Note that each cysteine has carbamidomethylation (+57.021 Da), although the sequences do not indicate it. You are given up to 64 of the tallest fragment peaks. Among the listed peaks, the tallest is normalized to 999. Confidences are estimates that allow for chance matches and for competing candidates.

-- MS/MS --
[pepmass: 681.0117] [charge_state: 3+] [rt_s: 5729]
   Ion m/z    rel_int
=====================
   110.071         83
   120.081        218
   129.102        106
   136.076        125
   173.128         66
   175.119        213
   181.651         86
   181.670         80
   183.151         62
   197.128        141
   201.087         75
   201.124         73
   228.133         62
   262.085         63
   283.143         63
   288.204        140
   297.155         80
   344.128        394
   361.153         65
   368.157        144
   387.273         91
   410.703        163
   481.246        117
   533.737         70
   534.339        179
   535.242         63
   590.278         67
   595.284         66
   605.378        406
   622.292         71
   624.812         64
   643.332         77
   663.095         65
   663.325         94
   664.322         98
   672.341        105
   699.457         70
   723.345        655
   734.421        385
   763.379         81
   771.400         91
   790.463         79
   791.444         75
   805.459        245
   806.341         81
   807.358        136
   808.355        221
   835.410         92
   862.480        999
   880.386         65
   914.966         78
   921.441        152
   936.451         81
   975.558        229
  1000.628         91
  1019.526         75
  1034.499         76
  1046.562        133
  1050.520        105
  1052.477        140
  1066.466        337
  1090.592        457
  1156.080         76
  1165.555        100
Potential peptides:
  TEHIGGQPMDLGAEAFVLR (prob. 99%)
PTMs: none
Calculated monoisotopic mass: 2040.0099 Da
Error: +1.7 ppm
Intensity explained: 61%
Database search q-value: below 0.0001
Protein match: Coproporphyrinogen III oxidase (cgoX, P9WMP1)
Order taken from the database: T1-H3
Annotation: y8 = 862.48, b7 = 723.35, y10 = 1090.59, y5 = 605.38, internal PMD = 344.13, y6 = 734.42, b10 = 1066.47, y7 = 805.46, y9 = 975.56, imm F = 120.08, y1 = 175.12, y4 = 534.34, b8²⁺ = 410.70, b3 = 368.16, y2 = 288.20, b4 = 481.25, y3 = 387.27, imm H = 110.07, internal AE = 201.09, b10²⁺ = 533.74, b11²⁺ = 590.28, b6 = 595.28, internal GQP = 283.14, internal IGG = 228.13

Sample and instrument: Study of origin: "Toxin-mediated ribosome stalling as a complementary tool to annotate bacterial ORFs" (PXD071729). The sample derives from Mycobacterium tuberculosis H37Rv. Digestion: trypsin. The mass spectrometer used for acquisition was Orbitrap Eclipse.